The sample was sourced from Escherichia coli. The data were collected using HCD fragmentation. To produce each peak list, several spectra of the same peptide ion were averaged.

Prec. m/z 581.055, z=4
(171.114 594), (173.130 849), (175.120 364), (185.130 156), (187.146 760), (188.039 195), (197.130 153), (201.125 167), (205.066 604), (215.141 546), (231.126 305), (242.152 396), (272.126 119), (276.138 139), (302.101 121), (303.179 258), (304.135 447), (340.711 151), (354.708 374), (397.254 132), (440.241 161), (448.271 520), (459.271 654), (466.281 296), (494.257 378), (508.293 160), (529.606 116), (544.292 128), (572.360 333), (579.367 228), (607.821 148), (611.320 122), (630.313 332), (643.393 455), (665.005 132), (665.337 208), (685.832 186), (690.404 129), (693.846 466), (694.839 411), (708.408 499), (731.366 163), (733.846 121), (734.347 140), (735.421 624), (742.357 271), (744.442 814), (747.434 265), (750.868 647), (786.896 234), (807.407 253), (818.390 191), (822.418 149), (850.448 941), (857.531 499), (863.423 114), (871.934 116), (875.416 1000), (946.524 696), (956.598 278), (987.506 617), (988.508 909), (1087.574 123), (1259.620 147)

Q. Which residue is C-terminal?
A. Arginine, R.

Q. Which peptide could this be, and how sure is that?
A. SLKHIEINGDNLHDYLGVQR
Match confidence: secure

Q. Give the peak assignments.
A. 171.114: int LG; 173.130: a2+; 175.120: y1+; 201.125: b2+; 303.179: y2+; 354.708: b6++; 448.271: b4-H2O+; 459.271: y4+; 466.281: b4+; 494.257: y8++; 508.293: int KHIE; 529.606: b14+++; 572.360: y5+; 579.367: b5+; 607.821: y10++; 611.320: b11++; 665.005: y17+++; 665.337: y11++; 690.404: b6-H2O+; 693.846: y12++; 708.408: b6+; 735.421: y6+; 742.357: y13-NH3++; 750.868: y13++; 807.407: y14++; 850.448: y7+; 863.423: y15-NH3++; 871.934: y15++; 987.506: y8+

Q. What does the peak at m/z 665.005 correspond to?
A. Ion: y17+++. m/z: 665.005. Corresponds to the last 17 residues (HIEINGDNLHDYLGVQR), charge 3+.

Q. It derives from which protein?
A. Lon protease (lon, P0A9M0), residues 564 to 583.

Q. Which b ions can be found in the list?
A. b2, b4, b5, b6, b11 and b14.

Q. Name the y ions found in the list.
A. y1, y2, y4, y5, y6, y7, y8, y10, y11, y12, y13, y14, y15 and y17.